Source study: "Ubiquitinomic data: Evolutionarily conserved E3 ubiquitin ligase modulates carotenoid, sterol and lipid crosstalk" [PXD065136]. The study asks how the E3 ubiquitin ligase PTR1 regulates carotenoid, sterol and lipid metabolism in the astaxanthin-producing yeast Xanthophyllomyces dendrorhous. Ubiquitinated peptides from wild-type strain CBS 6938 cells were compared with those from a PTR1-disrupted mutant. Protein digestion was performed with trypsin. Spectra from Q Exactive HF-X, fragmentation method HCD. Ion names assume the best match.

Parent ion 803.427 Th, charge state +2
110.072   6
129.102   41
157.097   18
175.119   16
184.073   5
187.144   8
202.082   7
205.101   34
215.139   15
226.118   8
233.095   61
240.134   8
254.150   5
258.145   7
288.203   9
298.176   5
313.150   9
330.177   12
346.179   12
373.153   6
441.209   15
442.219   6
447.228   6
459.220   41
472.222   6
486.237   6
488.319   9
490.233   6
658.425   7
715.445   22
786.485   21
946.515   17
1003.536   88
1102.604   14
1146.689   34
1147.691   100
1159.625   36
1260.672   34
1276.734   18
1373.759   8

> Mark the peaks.
y1 (175.119), y2 (288.203), y4 (488.319), y6 (658.425), y7 (715.445), y8 (786.485), y9 (946.515), y10 (1003.536), y11 (1102.604), y12 (1159.625), y13 (1260.672), y14 (1373.759), b2 (233.095), b3 (346.179), b4 (447.228), b5-18 (486.237), a2 (205.101), int GV-28 (129.102), int GV (157.097), int IT-28 (187.144), int IT (215.139), int TGV-18 (240.134), int TGV (258.145)

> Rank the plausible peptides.
TMITGVGC(cam)AGGLSILR, 0.99

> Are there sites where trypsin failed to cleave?
Zero.

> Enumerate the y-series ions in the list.
y1, y2, y4, y6, y7, y8, y9, y10, y11, y12, y13 and y14.